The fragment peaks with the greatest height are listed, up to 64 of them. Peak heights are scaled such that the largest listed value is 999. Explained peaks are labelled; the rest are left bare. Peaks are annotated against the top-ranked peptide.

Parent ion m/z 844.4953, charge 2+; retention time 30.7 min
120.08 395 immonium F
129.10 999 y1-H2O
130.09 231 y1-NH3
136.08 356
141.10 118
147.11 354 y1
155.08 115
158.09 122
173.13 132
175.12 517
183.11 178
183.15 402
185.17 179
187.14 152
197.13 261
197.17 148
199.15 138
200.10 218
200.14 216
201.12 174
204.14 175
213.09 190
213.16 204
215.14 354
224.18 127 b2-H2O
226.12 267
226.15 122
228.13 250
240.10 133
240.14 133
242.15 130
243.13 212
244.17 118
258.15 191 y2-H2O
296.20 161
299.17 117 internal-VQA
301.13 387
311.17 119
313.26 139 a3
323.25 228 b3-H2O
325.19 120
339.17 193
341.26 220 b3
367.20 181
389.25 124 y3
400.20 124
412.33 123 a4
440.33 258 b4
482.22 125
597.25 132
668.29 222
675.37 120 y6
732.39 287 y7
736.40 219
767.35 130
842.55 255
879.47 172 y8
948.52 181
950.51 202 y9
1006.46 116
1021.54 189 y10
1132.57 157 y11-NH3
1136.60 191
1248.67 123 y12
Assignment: KLVVVQAAFGGTQLEK [99%]
PTMs: none; Monoisotopic mass: 1686.9669 Da; Bond coverage: 9 of 15; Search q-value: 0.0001; Observed mass: 1686.976 Da

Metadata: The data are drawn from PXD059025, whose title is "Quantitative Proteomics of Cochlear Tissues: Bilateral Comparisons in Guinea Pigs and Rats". Organisms in this study: Rattus norvegicus and Cavia porcellus. Sample details: run type: fraction series; material: cochlea (whole tissue); health: healthy; extract: SDS-PAGE in-gel trypsin digest; fraction: gel slice 4. Digestion of the proteins employed trypsin. Recorded with HCD fragmentation (instrument: Q Exactive).